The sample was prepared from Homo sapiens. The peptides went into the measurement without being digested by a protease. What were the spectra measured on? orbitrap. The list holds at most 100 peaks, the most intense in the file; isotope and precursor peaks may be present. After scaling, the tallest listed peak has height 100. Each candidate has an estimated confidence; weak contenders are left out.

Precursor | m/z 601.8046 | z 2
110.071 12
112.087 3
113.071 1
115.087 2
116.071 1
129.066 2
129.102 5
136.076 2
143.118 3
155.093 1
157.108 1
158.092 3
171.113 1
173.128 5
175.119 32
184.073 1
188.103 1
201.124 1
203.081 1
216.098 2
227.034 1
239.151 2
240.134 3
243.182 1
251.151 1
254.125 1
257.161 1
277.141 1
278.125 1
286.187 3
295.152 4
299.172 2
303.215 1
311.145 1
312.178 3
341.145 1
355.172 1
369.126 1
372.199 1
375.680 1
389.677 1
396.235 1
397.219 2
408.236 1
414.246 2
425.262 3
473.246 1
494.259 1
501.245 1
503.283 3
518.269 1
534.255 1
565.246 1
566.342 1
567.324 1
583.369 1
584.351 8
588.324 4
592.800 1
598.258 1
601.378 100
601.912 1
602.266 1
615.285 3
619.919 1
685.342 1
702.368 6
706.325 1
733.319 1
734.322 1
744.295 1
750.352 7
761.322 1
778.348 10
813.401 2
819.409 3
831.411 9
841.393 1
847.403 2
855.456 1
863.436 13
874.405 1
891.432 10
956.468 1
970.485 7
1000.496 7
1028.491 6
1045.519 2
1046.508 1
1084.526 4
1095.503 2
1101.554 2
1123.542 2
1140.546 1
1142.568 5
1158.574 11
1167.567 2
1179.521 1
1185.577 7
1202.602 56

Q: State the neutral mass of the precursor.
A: 1201.595 Da, which is the difference m/z − 1.00728 multiplied by 2.

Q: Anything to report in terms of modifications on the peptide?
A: None.

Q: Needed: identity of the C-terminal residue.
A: R, arginine.

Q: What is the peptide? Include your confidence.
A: TNRENYIHR
How sure: 99%
Also possible: nothing close

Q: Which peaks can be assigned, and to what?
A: precursor at 1202.602, y1 at 175.119, a7 at 863.436, imm. H at 110.071, b7 at 891.432, b6 at 778.348, y6 at 831.411, a8 at 1000.496, a6 at 750.352, y7-NH3 at 970.485, b8 at 1028.491, y5 at 702.368, y2-NH3 at 295.152, y8-NH3 at 1084.526, y4 at 588.324, y2 at 312.178, y3 at 425.262, b5 at 615.285, y1-NH3 at 158.092, imm. R-NH3 at 112.087, y8 at 1101.554, imm. Y at 136.076, b2 at 216.098, y6-H2O at 813.401, b6-NH3 at 761.322, b3 at 372.199, y1-H2O at 157.108, y5-NH3 at 685.342, b3-NH3 at 355.172, y7++ at 494.259, a4 at 473.246, b4 at 501.245, b7-NH3 at 874.405, y3-NH3 at 408.236, a2 at 188.103, b5-NH3 at 598.258, b6++ at 389.677, precursor-H2O++ at 592.800